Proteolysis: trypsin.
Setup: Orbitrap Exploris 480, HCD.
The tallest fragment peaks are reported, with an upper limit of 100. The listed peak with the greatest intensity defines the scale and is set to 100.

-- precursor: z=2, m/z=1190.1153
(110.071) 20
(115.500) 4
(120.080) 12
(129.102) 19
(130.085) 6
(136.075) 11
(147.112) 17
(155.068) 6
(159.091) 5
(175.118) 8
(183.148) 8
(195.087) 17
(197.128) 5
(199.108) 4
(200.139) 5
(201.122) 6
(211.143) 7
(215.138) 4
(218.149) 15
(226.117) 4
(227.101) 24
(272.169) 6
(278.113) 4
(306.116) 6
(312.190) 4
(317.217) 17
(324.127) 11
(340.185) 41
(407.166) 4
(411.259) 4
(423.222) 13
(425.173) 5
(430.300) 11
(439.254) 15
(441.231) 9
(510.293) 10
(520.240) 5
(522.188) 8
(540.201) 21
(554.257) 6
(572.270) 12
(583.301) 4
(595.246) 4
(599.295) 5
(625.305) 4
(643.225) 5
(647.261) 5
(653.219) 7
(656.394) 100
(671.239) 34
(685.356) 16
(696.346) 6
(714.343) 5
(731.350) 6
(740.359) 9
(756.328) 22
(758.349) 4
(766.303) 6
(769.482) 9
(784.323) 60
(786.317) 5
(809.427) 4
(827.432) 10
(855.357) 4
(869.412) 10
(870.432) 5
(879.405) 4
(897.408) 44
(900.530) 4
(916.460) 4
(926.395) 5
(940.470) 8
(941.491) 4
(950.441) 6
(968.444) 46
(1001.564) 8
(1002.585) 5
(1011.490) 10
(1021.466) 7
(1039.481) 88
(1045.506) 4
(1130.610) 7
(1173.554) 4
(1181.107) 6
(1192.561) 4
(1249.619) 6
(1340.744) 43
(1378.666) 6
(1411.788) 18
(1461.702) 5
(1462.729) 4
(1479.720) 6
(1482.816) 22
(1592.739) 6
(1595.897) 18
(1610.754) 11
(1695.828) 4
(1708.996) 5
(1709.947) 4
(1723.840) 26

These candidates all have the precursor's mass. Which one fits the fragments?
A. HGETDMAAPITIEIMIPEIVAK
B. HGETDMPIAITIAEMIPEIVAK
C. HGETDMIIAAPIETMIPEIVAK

Final answer: C, HGETDMIIAAPIETMIPEIVAK.

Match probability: 99%
Peak identities: 147.11 [y1], 218.15 [y2], 317.22 [y3], 430.30 [y4], 656.39 [y6], 769.48 [y7], 900.53 [y8], 1001.56 [y9], 1130.61 [y10], 1340.74 [y12], 1411.79 [y13], 1482.82 [y14], 1595.90 [y15], 1709.00 [y16], 195.09 [b2], 324.13 [b3], 425.17 [b4], 540.20 [b5], 671.24 [b6], 784.32 [b7], 897.41 [b8], 968.44 [b9], 1039.48 [b10], 1249.62 [b12], 625.31 [b12²⁺], 1378.67 [b13], 1479.72 [b14], 740.36 [b14²⁺], 1610.75 [b15], 1723.84 [b16], 129.10 [y1-H2O], 130.09 [y1-NH3], 200.14 [y2-H2O], 201.12 [y2-NH3], 306.12 [b3-H2O], 407.17 [b4-H2O], 522.19 [b5-H2O], 879.41 [b8-H2O], 950.44 [b9-H2O], 1021.47 [b10-H2O], 1461.70 [b14-H2O], 731.35 [b14-H2O²⁺], 1592.74 [b15-H2O], 756.33 [a7], 869.41 [a8], 1011.49 [a10], 1695.83 [a16], 1181.11 [precursor-H2O²⁺], 183.15 [int PI-CO], 199.11 [int PE-CO], 211.14 [int PI], 227.10 [int PE], 340.19 [int PIE], 439.25 [int PEIV], 441.23 [int PIET], 510.29 [int PEIVA], 572.27 [int PIETM], 685.36 [int PIETMI], 110.07 [H immonium]